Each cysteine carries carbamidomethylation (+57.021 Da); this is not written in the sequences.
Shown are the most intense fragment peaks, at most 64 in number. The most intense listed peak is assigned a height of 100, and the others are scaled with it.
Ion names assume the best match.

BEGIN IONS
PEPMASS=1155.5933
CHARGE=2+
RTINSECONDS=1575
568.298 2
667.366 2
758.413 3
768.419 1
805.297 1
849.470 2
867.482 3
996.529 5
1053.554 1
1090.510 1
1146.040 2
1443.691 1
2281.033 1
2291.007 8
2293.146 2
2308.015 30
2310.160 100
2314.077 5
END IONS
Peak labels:
mz,ion
758.41,y7
1443.69,y14
568.30,b5
667.37,b6
768.42,b7
867.48,b8
996.53,b9
1053.55,b10
849.47,b8-H2O
2310.16,prec
Putative peptide: VPEIEVTVEGPNNSSPQTSAVR, 90%
PTMs: none | Calculated monoisotopic mass: 2309.1499 Da | Organism: Mus musculus

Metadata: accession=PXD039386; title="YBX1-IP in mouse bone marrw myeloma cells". Organism: Mus musculus. Proteins interacting with YBX1 were immunoprecipitated from total lysate of mouse bone marrow myeloma cells using a YBX1 antibody and identified by mass spectrometry. The sample: material: bone marrow myeloma cells; treatment: immunoprecipitation with anti-YBX1 antibody; extract: YBX1 immunoprecipitate, in-gel trypsin digest. Cleaved with trypsin. The spectra come from Q Exactive HF, and fragmentation was by CID.